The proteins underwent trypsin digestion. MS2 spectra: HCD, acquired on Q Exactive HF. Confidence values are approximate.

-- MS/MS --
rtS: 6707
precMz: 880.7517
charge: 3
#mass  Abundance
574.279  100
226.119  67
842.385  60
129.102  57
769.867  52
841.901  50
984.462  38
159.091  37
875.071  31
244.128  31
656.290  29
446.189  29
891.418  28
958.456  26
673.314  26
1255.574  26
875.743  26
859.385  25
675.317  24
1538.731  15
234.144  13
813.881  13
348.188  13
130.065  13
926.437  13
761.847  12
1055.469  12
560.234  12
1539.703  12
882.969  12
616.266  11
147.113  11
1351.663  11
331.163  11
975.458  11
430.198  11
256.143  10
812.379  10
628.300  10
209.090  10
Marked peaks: y1 +K = 147.113, y2 +S = 234.144, y3 +N = 348.188, y5 +PE = 574.279, y7 +HT = 812.379, y8 +N = 926.437, y9 +E = 1055.469, y11 +SI = 1255.574, y11++ = 628.300, y13 +PW = 1538.731, y13++ = 769.867, y15++ +GS = 841.901, y16++ +V = 891.418, y17++ +W = 984.462, b2 +DK = 244.128, b3 +S = 331.163, b4 +D = 446.189, b5 +N = 560.234, b6 +L = 673.314, b7 +W = 859.385, b7++ = 430.198, b8 +V = 958.456, y1-H2O = 129.102, y17-H2O++ = 975.458, b2-H2O = 226.119, b6-NH3 = 656.290, precursor-NH3+++ = 875.071, imm W = 159.091
What it could be:
#1 DKSDNLWVGSPWSIENHTPENSK	0.99
Precursor mass error: +3.1 ppm
Bonds covered: 16 of 22
Measured neutral mass: 2639.233 Da
Order taken from the database: D1-K2, G9-S10, P11-W12, S13-I14, H17-T18, P19-E20